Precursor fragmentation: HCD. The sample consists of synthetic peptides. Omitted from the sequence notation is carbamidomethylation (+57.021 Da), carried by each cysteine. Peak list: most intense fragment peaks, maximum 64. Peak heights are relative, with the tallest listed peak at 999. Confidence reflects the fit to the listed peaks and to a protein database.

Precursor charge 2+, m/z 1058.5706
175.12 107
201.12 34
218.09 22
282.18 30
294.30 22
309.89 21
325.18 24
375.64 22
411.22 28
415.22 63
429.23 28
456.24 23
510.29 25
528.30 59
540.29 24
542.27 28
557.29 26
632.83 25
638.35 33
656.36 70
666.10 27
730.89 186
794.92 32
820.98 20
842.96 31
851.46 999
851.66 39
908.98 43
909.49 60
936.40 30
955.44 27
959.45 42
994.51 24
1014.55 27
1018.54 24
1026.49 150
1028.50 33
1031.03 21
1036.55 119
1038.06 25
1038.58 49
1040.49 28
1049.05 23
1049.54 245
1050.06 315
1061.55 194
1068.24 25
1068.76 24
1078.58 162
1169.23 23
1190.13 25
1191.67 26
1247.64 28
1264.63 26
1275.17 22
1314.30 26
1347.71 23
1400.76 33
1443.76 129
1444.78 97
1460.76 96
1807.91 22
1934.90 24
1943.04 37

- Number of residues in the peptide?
  It contains 18 residues.

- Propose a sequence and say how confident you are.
  VTVDLQPVWPPVSRYGFR
Assignment confidence: near certain, 99%

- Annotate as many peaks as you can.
    175.12 y1
  542.27 y4
  1078.58 y9
  632.83 y10(2+)
  1460.76 y12
  730.89 y12(2+)
  794.92 y13(2+)
  851.46 y14(2+)
  908.98 y15(2+)
  201.12 b2
  415.22 b4
  528.30 b5
  656.36 b6
  1038.58 b9
  1061.55 y9-17
  1247.64 y10-17
  1443.76 y12-17
  842.96 y14-17(2+)
  282.18 b3-18
  510.29 b5-18
  638.35 b6-18
  1400.76 b13-18
  1050.06 parent-17(2+)
  325.18 int QPV
  429.23 int TVDL
  456.24 int VDLQ
  909.49 y15(2+) M+1

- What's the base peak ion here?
  The ion y14(2+) accounts for m/z 851.46: the last 14 residues (LQPVWPPVSRYGFR), charge 2+.